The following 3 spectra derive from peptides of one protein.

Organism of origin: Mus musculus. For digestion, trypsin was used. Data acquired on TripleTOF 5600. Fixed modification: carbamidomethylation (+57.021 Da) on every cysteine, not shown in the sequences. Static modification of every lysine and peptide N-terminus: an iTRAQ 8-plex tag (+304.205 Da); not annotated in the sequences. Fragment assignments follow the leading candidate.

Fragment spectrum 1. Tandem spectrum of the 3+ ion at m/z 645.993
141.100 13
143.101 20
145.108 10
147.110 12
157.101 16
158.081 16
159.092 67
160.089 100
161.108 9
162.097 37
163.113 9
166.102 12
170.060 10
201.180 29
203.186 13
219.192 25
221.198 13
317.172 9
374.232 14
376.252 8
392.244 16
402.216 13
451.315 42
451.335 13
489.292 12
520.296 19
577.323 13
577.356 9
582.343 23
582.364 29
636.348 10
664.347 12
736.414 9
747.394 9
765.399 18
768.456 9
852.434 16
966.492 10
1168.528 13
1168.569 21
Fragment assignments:
451.315  y(1)
582.364  y(2)
392.244  b(1)
520.296  b(2)
577.323  b(3)
664.347  b(4)
765.399  b(5)
852.434  b(6)
966.492  b(7)
1168.528  b(9)
747.394  b(5)-H2O
159.092  Imm-W
Best match: SQGSTSNSDWMK, confident, 99%

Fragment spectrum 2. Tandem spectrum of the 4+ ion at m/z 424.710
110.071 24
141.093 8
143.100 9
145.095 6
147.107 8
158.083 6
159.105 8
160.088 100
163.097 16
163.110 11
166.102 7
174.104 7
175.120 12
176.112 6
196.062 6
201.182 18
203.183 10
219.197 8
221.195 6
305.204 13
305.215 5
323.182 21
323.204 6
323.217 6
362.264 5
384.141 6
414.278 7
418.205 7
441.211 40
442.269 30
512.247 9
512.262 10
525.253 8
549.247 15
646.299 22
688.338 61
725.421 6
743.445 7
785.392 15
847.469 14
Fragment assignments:
175.120  y(1)
418.205  y(3)
549.247  y(4)
646.299  y(5)
442.269  b(1)
688.338  b(3)
785.392  b(4)
414.278  a(1)
525.253  PAPMQ internal
110.071  Imm-H
305.215  cleaved tag
Best match: HMDPPPAPMQDR, confident, 99%

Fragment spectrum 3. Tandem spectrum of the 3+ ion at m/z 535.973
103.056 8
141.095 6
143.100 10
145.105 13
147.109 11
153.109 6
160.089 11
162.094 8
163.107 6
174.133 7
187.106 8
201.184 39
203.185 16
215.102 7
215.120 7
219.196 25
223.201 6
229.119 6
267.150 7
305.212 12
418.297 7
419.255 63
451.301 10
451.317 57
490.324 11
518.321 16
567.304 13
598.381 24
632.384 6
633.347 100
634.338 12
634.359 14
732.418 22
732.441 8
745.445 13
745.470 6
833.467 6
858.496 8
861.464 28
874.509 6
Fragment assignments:
451.317  y(1)
598.381  y(2)
745.445  y(3)
874.509  y(4)
419.255  b(1)
518.321  b(2)
633.347  b(3)
732.418  b(4)
861.464  b(5)
490.324  a(2)
833.467  a(5)
187.106  VD-CO internal
215.102  VD internal
229.119  VE internal
305.212  cleaved tag
Best match: NVDVEFFK, confident, 99%

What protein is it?
Microtubule-associated protein 1B (Map1b, P14873).